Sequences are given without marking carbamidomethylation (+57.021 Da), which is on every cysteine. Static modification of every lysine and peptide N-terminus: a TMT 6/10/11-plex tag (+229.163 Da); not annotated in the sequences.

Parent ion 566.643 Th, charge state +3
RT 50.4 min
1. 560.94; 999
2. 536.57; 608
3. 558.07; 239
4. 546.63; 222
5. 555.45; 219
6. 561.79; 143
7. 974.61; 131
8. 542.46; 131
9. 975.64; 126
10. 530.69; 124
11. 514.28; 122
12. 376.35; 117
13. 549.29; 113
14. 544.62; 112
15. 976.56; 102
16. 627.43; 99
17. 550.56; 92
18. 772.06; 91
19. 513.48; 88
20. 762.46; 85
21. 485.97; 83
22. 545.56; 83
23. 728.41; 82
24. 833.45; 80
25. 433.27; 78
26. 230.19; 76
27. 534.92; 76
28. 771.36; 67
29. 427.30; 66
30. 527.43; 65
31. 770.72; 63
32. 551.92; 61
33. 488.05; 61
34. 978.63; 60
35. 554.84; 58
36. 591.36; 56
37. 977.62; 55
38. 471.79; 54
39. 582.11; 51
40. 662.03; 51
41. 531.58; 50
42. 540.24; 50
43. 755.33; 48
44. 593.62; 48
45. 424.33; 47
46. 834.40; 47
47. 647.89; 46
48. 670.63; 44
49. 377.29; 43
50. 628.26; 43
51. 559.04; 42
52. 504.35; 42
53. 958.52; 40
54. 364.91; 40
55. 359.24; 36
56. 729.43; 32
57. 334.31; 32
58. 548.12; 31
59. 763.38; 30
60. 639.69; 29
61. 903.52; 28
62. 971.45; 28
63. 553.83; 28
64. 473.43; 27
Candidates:
1. EAFGQAHTNHK 99%
Mods: only the fixed ones
Elemental formula: C69[13C]8H118N20[15N]2O21
Backbone bonds with an ion: 7 of 10
Stretches of unproven order: A2-Q5
Peak identities:
* 560.94 = parent-18^3+
* 536.57 = b8^2+
* 376.35 = y1
* 549.29 = a3
* 627.43 = y3
* 513.48 = y2
* 762.46 = b5
* 485.97 = b7^2+
* 728.41 = y4
* 833.45 = b6
* 433.27 = y5^2+
* 834.40 = b6 M+1
* 377.29 = y1 M+1
* 628.26 = y3 M+1
* 359.24 = b1
* 729.43 = y4 M+1
* 763.38 = b5 M+1

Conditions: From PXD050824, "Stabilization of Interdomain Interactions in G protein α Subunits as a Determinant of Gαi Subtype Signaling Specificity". Species of origin: Homo sapiens. Enzyme: trypsin. Data were collected with CID fragmentation on Orbitrap Fusion. Fragments were measured at unit resolution, so match them within 0.5 m/z.